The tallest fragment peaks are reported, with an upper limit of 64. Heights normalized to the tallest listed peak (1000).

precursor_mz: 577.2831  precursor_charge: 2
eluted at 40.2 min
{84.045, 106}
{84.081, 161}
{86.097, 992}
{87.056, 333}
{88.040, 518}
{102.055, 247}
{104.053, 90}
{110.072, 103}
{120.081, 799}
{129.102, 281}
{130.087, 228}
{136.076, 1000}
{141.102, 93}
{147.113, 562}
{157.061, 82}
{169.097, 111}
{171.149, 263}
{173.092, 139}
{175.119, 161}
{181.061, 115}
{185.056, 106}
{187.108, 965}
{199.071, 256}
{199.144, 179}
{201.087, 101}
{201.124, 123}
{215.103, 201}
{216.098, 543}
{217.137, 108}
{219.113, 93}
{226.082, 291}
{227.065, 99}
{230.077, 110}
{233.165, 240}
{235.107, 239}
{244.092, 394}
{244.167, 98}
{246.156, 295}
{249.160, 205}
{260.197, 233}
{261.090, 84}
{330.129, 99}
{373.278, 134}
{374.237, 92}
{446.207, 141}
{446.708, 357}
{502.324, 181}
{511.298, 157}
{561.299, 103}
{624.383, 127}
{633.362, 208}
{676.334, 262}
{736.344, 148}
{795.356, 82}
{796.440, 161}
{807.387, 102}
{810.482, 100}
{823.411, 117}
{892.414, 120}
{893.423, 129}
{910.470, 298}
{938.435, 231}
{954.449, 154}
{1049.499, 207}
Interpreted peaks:
* 147.113 = y1 +K
* 260.197 = y2 +I
* 373.278 = y3 +L
* 502.324 = y4 +E
* 633.362 = y5 +M
* 910.470 = y7 +NY
* 244.092 = b2 +NE
* 129.102 = y1-H2O
* 130.087 = y1-NH3
* 226.082 = b2-H2O
* 227.065 = b2-NH3
* 87.056 = a1
* 216.098 = a2
* 84.045 = Imm-E-H2O
* 84.081 = Imm-K-NH3
* 86.097 = Imm-L/I
* 102.055 = Imm-E
* 104.053 = Imm-M
* 136.076 = Imm-Y
Top candidate: NENYMELIK, 99%
Modifications: none
Formula: C50H80N12O17S
Calculated mass: 1152.5485 Da
Error: +2.7 ppm
Intensity explained: 42%
Taxon: Psylliodes chrysocephalus
Precursor neutral mass: 1152.552 Da
Order not fixed by the main ion series: N1-E2, N3-Y4

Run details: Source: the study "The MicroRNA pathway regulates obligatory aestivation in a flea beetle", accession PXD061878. Species of origin: Psylliodes chrysocephalus. The proteins had been digested by trypsin. Instrument used: Q Exactive. Fragmentation used: HCD.